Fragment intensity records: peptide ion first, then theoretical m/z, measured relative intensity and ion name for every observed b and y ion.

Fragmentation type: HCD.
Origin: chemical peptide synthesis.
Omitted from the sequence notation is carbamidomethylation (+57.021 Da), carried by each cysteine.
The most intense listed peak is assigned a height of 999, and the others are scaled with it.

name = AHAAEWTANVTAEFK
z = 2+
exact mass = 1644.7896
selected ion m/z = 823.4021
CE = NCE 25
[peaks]
147.113 | 80 (y1)
209.103 | 999 (b2)
280.140 | 629 (b3)
294.181 | 250 (y2)
351.178 | 340 (b4)
423.224 | 70 (y3)
480.220 | 440 (b5)
494.261 | 100 (y4)
595.309 | 190 (y5)
666.299 | 270 (b6)
676.815 | 30 (b13^2)
694.377 | 60 (y6)
767.347 | 130 (b7)
787.884 | 360 (y14^2)
808.420 | 140 (y7)
838.384 | 100 (b8)
879.457 | 270 (y8)
952.427 | 70 (b9)
980.505 | 480 (y9)
1051.496 | 150 (b10)
1166.584 | 639 (y10)
1223.580 | 70 (b12)
1295.627 | 430 (y11)
1352.623 | 140 (b13)
1366.664 | 539 (y12)
1437.701 | 989 (y13)
1499.691 | 70 (b14)
END

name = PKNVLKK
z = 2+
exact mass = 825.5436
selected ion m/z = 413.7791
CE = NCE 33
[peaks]
147.113 | 759 (y1)
226.155 | 519 (b2)
275.208 | 549 (y2)
340.198 | 350 (b3)
340.726 | 30 (b6^2)
365.253 | 150 (y6^2)
388.292 | 370 (y3)
439.266 | 320 (b4)
487.360 | 170 (y4)
552.350 | 270 (b5)
601.403 | 999 (y5)
680.445 | 70 (b6)
729.498 | 749 (y6)
END

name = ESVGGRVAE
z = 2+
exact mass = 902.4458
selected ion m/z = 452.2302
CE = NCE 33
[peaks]
217.082 | 70 (b2)
474.267 | 80 (y4)
531.289 | 250 (y5)
588.310 | 999 (y6)
687.378 | 190 (y7)
774.410 | 40 (y8)
END

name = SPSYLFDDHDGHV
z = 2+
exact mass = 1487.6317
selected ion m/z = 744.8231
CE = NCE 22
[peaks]
185.092 | 180 (b2)
255.145 | 70 (y2)
272.124 | 180 (b3)
312.167 | 140 (y3)
427.194 | 100 (y4)
435.187 | 310 (b4)
548.271 | 500 (b5)
564.253 | 210 (y5)
609.265 | 190 (y10^2)
652.781 | 759 (y11^2)
679.279 | 180 (y6)
686.284 | 909 (b12^2)
701.307 | 460 (y12^2)
794.306 | 420 (y7)
810.367 | 130 (b7)
925.394 | 90 (b8)
941.375 | 999 (y8)
1054.459 | 629 (y9)
1062.453 | 40 (b9)
1177.480 | 120 (b10)
1217.522 | 160 (y10)
1234.501 | 70 (b11)
1304.554 | 220 (y11)
END

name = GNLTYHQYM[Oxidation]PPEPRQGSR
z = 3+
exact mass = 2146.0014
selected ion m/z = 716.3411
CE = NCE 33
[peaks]
172.072 | 649 (b2)
175.119 | 360 (y1)
285.156 | 240 (b3)
350.696 | 999 (y6^2)
386.203 | 150 (b4)
463.744 | 130 (y8^2)
512.270 | 549 (y9^2)
667.320 | 490 (y11^2)
686.326 | 120 (b6)
700.385 | 400 (y6)
731.349 | 450 (y12^2)
799.878 | 470 (y13^2)
814.384 | 130 (b7)
881.410 | 120 (y14^2)
931.934 | 190 (y15^2)
977.448 | 90 (b8)
1023.533 | 150 (y9)
END

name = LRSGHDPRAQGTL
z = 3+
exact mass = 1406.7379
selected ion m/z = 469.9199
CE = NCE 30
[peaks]
132.102 | 330 (y1)
233.150 | 90 (y2)
270.192 | 10 (b2)
276.156 | 210 (b5^2)
333.670 | 460 (b6^2)
371.714 | 20 (y7^2)
414.246 | 30 (b4)
460.246 | 20 (b8^2)
495.765 | 20 (b9^2)
551.305 | 50 (b5)
559.794 | 80 (b10^2)
588.305 | 350 (b11^2)
638.829 | 410 (b12^2)
647.834 | 30 (y12^2)
666.332 | 999 (b6)
742.421 | 220 (y7)
857.448 | 20 (y8)
END

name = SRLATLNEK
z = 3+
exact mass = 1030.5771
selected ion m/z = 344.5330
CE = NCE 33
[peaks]
147.113 | 999 (y1)
244.140 | 699 (b2)
265.158 | 70 (b5^2)
276.155 | 330 (y2)
357.224 | 450 (b3)
390.198 | 460 (y3)
428.262 | 579 (b4)
503.282 | 260 (y4)
529.309 | 240 (b5)
END

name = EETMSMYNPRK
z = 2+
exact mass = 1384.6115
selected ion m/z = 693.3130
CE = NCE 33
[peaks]
147.113 | 110 (y1)
259.092 | 290 (b2)
303.214 | 60 (y2)
360.140 | 210 (b3)
400.267 | 320 (y3)
448.226 | 90 (y7^2)
513.747 | 70 (y8^2)
514.310 | 250 (y4)
564.270 | 80 (y9^2)
578.213 | 20 (b5)
677.373 | 549 (y5)
808.413 | 400 (y6)
895.445 | 999 (y7)
1026.486 | 350 (y8)
1127.534 | 310 (y9)
END

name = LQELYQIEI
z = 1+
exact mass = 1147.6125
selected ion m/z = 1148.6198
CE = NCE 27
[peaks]
242.150 | 400 (b2)
371.193 | 999 (b3)
484.277 | 579 (b4)
502.287 | 220 (y4)
647.340 | 709 (b5)
665.350 | 170 (y5)
775.398 | 519 (b6)
888.483 | 320 (b7)
1017.525 | 220 (b8)
END

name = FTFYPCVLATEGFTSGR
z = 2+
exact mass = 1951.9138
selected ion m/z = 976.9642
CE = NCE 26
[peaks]
249.123 | 60 (b2)
319.172 | 20 (y3)
396.192 | 170 (b3)
420.220 | 30 (y4)
559.255 | 80 (b4)
567.289 | 10 (y5)
624.310 | 60 (y6)
697.840 | 549 (y13^2)
753.353 | 50 (y7)
779.372 | 220 (y14^2)
816.339 | 10 (b6)
852.906 | 30 (y15^2)
854.400 | 110 (y8)
915.407 | 30 (b7)
925.437 | 180 (y9)
1028.491 | 20 (b8)
1038.521 | 190 (y10)
1099.528 | 10 (b9)
1137.590 | 60 (y11)
1297.620 | 50 (y12)
1394.673 | 999 (y13)
1557.737 | 80 (y14)
1704.805 | 20 (y15)
END

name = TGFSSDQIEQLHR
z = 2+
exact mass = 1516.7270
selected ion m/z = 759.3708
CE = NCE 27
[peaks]
159.076 | 150 (b2)
175.119 | 589 (y1)
306.145 | 370 (b3)
312.178 | 799 (y2)
393.177 | 160 (b4)
425.262 | 390 (y3)
462.257 | 70 (y7^2)
480.209 | 50 (b5)
519.770 | 60 (y8^2)
553.320 | 539 (y4)
563.286 | 260 (y9^2)
595.236 | 230 (b6)
606.802 | 829 (y10^2)
680.336 | 659 (y11^2)
682.363 | 999 (y5)
708.847 | 280 (y12^2)
723.294 | 180 (b7)
795.447 | 659 (y6)
923.506 | 629 (y7)
1038.533 | 480 (y8)
1093.480 | 110 (b10)
1125.565 | 659 (y9)
1206.564 | 130 (b11)
1212.597 | 699 (y10)
1343.623 | 150 (b12)
1359.665 | 40 (y11)
END

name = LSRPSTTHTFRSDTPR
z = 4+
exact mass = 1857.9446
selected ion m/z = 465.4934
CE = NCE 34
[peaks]
175.119 | 260 (y1)
201.123 | 40 (b2)
272.172 | 150 (y2)
357.224 | 100 (b3)
372.856 | 240 (y9^3)
373.219 | 340 (y3)
406.539 | 80 (y10^3)
439.728 | 170 (y7^2)
440.221 | 110 (y11^3)
440.735 | 50 (b8^2)
488.246 | 30 (y4)
490.251 | 999 (y8^2)
491.259 | 140 (b9^2)
496.251 | 80 (b13^3)
501.583 | 90 (y13^3)
541.309 | 90 (b5)
553.617 | 100 (y14^3)
558.781 | 519 (y9^2)
562.285 | 70 (b15^3)
575.278 | 80 (y5)
582.627 | 909 (y15^3)
609.305 | 170 (y10^2)
642.357 | 150 (b6)
659.829 | 80 (y11^2)
703.345 | 100 (y12^2)
743.405 | 210 (b7)
751.871 | 200 (y13^2)
END